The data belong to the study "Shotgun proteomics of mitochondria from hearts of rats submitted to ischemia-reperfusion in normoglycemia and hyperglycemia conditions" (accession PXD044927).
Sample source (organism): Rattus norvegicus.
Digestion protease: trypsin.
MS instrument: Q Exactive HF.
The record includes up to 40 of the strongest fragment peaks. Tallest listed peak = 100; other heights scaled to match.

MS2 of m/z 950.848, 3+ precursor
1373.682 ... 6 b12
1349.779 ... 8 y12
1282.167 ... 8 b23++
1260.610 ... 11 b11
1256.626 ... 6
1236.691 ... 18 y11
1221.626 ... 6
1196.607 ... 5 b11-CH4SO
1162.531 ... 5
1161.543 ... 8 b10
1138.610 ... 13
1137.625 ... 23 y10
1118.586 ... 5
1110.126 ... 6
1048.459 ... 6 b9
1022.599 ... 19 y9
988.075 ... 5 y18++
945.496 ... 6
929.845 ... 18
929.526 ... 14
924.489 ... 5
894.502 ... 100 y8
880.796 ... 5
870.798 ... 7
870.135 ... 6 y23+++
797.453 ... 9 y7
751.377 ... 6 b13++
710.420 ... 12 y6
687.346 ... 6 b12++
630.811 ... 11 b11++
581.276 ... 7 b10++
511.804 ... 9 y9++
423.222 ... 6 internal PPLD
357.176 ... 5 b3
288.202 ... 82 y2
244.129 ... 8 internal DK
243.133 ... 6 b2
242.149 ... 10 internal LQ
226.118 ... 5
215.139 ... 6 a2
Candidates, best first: {"IENM[+15.9949]EDKATLVLQIVDKPSPPLDIR": 0.99}
Theoretical neutral mass: 2849.5208 Da | Bonds covered: 15 of 24 | Protein: Myosin-binding protein C, cardiac-type (Mybpc3, P56741) | Location: 1049-1073 | Protein's organism: Rattus norvegicus | Observed mass: 2849.522 Da